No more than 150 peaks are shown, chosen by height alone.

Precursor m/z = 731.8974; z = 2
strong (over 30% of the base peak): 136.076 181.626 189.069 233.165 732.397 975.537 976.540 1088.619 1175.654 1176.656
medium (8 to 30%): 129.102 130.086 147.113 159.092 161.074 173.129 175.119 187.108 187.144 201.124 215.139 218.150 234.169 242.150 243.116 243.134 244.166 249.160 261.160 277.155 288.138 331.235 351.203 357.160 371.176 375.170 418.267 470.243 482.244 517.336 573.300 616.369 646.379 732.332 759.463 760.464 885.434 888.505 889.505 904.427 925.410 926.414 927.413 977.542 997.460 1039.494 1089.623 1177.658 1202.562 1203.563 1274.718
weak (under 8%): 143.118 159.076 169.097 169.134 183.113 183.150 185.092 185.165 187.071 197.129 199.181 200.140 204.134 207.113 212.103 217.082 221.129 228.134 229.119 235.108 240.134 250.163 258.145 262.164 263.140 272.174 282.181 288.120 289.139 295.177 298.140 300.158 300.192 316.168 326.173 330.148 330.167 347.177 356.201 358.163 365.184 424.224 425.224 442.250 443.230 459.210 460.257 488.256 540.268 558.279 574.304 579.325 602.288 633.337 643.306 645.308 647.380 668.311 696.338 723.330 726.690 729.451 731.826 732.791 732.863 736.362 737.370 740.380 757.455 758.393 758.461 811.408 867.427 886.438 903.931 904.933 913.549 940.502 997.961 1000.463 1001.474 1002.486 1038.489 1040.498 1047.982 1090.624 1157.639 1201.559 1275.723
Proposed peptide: GMVSLSEIEVSLAK
How sure: 0.99
Mods: none
Error: +3.7 ppm
Intensity explained: 48%
Measured neutral mass: 1461.780 Da
Residues whose order the peaks leave open: G1-M2
Peak annotations:
y1-H2O 129.102
y1-NH3 130.086
y1 147.113
a2 161.074
VS-H2O internal 169.097
VS internal 187.108
b2 189.069
y2-H2O 200.140
y2-NH3 201.124
EI-CO internal 215.139
SE internal 217.082
y2 218.150
EV internal 229.119
EI internal 243.134
VSL-H2O internal 282.181
b3 288.138
b3 13C 289.139
VSL internal 300.192
LSE internal 330.167
y3 331.235
a4 347.177
b4-H2O 357.160
b4-H2O 13C 358.163
b4 375.170
y4 418.267
SEIE internal 459.210
a5 460.257
b5-H2O 470.243
b5 488.256
y5 517.336
y11-H2O^2+ 579.325
y6 646.379
y6 13C 647.380
y7 759.463
y7 13C 760.464
y8 888.505
y8 13C 889.505
y9 975.537
y9 13C 976.540
y9 13C2 977.542
y10 1088.619
y10 13C 1089.623
y10 13C2 1090.624
y11-H2O 1157.639
y11 1175.654
y11 13C 1176.656
y11 13C2 1177.658
y12 1274.718
y12 13C 1275.723

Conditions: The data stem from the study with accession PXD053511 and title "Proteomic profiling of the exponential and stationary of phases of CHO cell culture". Source organism: Cricetulus griseus. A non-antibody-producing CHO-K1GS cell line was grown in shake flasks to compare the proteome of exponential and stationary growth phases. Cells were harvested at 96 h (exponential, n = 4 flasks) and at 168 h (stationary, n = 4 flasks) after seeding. Experimental condition: strain: CHO-K1GS (non-antibody producing); material: cell pellet; medium: CD FortiCHO with 4 mM L-glutamine; treatment: cycloheximide before harvest; dose: 100 µg/ml for 5 min; time: 96 h (exponential phase). Proteins were cut into peptides with trypsin. Instrument = Orbitrap Eclipse; fragmentation = HCD.